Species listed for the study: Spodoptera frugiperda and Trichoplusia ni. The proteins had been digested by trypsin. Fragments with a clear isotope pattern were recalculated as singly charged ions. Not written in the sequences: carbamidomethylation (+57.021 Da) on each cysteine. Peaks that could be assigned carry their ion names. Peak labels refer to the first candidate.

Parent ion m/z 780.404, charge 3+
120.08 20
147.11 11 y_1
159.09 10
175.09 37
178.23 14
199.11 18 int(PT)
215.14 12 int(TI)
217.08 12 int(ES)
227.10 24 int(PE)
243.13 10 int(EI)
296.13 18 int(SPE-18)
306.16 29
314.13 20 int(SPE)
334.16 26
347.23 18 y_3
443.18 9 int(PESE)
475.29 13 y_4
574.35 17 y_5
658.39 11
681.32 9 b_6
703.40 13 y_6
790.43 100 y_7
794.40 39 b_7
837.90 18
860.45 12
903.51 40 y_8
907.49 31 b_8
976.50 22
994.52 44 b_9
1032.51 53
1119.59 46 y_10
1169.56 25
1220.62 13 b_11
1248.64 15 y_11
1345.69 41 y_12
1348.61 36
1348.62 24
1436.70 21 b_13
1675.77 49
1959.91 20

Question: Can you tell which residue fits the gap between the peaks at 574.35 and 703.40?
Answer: Taking the difference yields 129.05, in agreement with glutamate (E), residue mass 129.04.

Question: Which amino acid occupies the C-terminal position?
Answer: That is lysine (K).

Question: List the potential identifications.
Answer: [Gln->pyro-Glu]-QNEKPTILSPESEISEVQSIK, probability 99%

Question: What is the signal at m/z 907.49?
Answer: That's b_8 at m/z 907.49, in other words the first 8 residues (QNEKPTIL), charge 1+.

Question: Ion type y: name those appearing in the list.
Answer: y1, y3, y4, y5, y6, y7, y8, y10, y11 and y12.

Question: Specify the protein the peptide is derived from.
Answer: Uncharacterized protein LOC113494126 isoform X1 (LOC113494126, A0A7E5VIJ3, Trichoplusia ni), residues 3327 to 3347.